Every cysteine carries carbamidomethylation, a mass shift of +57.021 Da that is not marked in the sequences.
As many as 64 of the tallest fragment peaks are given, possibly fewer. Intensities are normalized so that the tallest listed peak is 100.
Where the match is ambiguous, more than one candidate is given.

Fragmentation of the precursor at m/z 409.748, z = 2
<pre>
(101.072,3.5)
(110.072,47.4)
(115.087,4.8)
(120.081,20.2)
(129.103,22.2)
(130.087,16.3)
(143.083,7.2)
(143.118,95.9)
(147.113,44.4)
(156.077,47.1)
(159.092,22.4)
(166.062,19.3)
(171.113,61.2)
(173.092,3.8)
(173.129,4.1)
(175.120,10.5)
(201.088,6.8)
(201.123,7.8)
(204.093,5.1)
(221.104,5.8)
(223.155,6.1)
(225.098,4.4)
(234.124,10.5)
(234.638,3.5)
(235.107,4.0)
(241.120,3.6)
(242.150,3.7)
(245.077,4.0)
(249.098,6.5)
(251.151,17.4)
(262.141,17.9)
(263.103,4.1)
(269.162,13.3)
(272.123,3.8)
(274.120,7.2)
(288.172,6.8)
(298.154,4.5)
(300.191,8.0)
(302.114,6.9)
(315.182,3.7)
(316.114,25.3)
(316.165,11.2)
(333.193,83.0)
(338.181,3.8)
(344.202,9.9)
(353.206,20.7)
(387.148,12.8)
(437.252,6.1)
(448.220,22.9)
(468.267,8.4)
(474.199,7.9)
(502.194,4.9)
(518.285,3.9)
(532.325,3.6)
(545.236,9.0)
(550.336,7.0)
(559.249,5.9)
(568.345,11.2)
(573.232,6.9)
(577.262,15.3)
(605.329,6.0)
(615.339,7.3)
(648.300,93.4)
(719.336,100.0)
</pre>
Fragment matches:
| m/z | ion |
|---|---|
| 156.077 | y1 |
| 269.162 | y2 |
| 568.345 | y5 |
| 353.206 | y6++ |
| 251.151 | b2 |
| 338.181 | b3 |
| 550.336 | b5 |
| 344.202 | y6-H2O++ |
| 532.325 | b5-H2O |
| 223.155 | a2 |
| 110.072 | immonium H |
Shortlist:
1. IHSLVLH: 90%
Modifications: none
Elemental formula: C38H63N11O9
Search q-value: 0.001
Protein's organism: Homo sapiens
Cleavage: one end was not made by the enzyme
Order not shown by the fragments: L4-V5

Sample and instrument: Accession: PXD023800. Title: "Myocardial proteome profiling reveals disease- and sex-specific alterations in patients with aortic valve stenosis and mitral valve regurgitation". Organism: Homo sapiens. Sample conditions: run type: pooled QC; method: Q Exactive HF-X, label-free data-dependent acquisition, unfractionated. Digestion: trypsin. Fragmentation type: HCD.